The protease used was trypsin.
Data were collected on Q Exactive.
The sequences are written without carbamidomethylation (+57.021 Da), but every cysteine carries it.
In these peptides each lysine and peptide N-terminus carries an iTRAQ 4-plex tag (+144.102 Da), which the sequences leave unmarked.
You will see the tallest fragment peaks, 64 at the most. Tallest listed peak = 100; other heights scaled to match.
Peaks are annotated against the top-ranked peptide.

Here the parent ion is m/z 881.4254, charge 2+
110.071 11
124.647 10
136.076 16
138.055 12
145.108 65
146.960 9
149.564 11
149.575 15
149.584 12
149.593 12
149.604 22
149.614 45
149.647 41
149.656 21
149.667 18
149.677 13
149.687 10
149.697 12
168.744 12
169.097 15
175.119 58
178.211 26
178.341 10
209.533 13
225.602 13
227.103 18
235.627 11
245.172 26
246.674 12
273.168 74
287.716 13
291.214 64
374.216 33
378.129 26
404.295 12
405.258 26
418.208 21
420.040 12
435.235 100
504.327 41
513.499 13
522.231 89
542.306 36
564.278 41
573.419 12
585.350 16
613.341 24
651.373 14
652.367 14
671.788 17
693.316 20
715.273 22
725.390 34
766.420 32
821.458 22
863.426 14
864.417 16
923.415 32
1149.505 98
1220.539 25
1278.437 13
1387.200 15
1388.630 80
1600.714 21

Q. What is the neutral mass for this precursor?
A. 1760.836 Da, which is the difference m/z − 1.00728 multiplied by 2.

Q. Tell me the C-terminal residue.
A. The residue is arginine (R).

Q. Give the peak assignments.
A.
175.119	y1
435.235	y3
564.278	y4
693.316	y5
923.415	y7
1149.505	y9
1220.539	y10
1388.630	y12
273.168	b1
374.216	b2
542.306	b4
613.341	b5
418.208	y3-NH3
245.172	a1
585.350	a5
715.273	internal-PETEEE
136.076	imm Y
145.108	tag ion

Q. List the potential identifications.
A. {"QTPAAPETEEEPYR": "99%"}

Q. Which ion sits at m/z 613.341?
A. m/z 613.341 is due to b5, that is, the first 5 residues (QTPAA), charge 1+.

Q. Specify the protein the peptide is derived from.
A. Metaxin-1 (Mtx1, P47802), residues 254 to 267.